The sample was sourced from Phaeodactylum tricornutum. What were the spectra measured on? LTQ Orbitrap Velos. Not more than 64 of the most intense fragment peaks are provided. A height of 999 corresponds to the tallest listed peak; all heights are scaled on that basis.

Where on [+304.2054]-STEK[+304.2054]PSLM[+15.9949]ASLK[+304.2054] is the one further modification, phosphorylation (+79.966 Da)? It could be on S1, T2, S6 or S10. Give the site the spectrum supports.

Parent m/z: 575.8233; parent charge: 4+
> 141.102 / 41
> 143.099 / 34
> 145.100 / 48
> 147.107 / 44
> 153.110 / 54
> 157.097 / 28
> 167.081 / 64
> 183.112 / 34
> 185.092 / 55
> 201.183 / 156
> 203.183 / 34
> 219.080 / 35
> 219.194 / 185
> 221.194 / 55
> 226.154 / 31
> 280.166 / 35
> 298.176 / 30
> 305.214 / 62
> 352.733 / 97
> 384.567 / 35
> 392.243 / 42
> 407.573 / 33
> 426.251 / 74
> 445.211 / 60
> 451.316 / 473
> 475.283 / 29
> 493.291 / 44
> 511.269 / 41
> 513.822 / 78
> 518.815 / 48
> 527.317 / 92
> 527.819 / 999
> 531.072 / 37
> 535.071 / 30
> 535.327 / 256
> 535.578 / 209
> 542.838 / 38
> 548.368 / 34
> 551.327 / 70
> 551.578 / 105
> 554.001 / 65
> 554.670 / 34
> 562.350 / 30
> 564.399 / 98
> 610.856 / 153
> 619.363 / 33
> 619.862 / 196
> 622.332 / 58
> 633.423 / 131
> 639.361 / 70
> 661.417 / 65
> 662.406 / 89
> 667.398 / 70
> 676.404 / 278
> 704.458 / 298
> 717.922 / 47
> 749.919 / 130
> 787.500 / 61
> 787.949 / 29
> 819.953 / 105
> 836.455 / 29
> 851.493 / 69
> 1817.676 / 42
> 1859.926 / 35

[+304.2054]-STEK[+304.2054]PSLM[+15.9949]AS[+79.9663]LK[+304.2054], modified at S10. Checked against b6++ at 619.862, b7++ at 676.404 and b8++ at 749.919: S10 fits, no fit for S6. b4++ at 527.819, b6++ at 619.862 and b7++ at 676.404 will fit S10 but will not fit T2. The signal assigned to b4++ at 527.819, b6++ at 619.862 and b7++ at 676.404 is compatible with S10 and not with S1.

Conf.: confident, 99%
Annotation: 157.097: internal-PS-CO, 167.081: internal-PS-H2O, 185.092: internal-PS, 219.080: internal-M[+15.9949]A, 280.166: internal-PSL-H2O, 298.176: internal-PSL, 305.214: tag ion, 352.733: y4-H3PO4++, 392.243: b1, 426.251: y5-H3PO4++, 445.211: internal-PSLM[+15.9949], 451.316: y1, 475.283: b2-H2O, 493.291: b2, 518.815: b4-H2O++, 527.819: b4++, 551.327: precursor-H3PO4++++, 551.578: precursor-H3PO4++++ isotope, 562.350: internal-EK[+304.2054], 564.399: y2, 610.856: b6-H2O++, 619.862: b6++, 622.332: b3, 633.423: y3-H3PO4, 667.398: b7-H2O++, 676.404: b7++, 704.458: y4-H3PO4, 749.919: b8++, 819.953: b10-H3PO4++, 851.493: y5-H3PO4